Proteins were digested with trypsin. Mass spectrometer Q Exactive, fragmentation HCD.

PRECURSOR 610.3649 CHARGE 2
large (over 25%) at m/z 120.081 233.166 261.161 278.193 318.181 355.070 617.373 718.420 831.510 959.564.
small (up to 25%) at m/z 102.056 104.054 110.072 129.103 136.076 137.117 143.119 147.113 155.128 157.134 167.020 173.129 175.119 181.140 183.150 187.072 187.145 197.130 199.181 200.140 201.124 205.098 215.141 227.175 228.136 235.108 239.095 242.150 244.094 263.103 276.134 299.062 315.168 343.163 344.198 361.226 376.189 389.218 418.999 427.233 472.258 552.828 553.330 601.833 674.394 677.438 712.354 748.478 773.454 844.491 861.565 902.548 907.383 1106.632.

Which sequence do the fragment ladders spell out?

For precursor m/z 610.3649 and charge 2+: neutral mass 1218.715 Da.

Here is the y series, read from the C-terminus and starting from water plus a proton (19.018):
y1 181.140: +162.122 = R(+6.02)
y2 278.193: +97.053 = P
y ion 617.373: +339.180 = an unread stretch
y ion 718.420: +101.047 = T
y ion 831.510: +113.090 = L/I
y ion 902.548: +71.038 = A
y ion 959.564: +57.016 = G
y ion 1106.632: +147.068 = F
Going from the last y ion to the whole peptide (MH+): 113.09 = L/I

b-ion ladder, read starting at the N-terminus, from a single proton (1.007):
b2 261.161: +260.154 = a gap consistent with F + L/I
b3 318.181: +57.020 = G
b4 389.218: +71.037 = A

These steps get as far as LFGALT{339.180}PR(+6.02), leaving the gaps open. Mass does not tell L from I, so L stands for either.

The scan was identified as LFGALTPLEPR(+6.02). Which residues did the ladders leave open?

PLE accounts for the 339.180 gap (calc. 339.179).
Whole peptide: calculated 1218.707 Da, measured 1218.715.

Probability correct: 99%
Peak assignments:
120.081,imm. F
959.564,y9
233.166,a2
617.373,y5
278.193,y2
718.420,y6
261.161,b2
831.510,y7
318.181,b3
276.134,internal-FGA
361.226,a4
389.218,b4
902.548,y8
242.150,internal-GAL
205.098,internal-FG
181.140,y1
1106.632,y10
197.130,internal-LT-H2O
102.056,imm. E
215.141,internal-LT
187.145,internal-LT-CO